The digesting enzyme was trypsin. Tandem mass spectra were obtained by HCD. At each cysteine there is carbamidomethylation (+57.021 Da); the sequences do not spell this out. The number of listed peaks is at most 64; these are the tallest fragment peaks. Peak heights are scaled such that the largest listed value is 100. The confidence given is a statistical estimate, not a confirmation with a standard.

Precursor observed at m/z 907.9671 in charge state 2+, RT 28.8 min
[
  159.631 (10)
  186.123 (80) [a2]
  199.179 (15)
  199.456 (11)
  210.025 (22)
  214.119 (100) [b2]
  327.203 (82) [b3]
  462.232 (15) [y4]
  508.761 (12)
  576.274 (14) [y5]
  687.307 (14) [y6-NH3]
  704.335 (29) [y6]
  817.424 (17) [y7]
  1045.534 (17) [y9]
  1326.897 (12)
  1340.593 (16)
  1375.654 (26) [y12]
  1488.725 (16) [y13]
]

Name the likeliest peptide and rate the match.
NVIISNEDIIQNNNSK (very strong)

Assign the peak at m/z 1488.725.
m/z 1488.725 is y13: the last 13 residues (ISNEDIIQNNNSK), charge 1+.

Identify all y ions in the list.
y4, y5, y6, y7, y9, y12 and y13.

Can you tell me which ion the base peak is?
m/z 214.119 corresponds to b2, i.e. the first 2 residues (NV), charge 1+.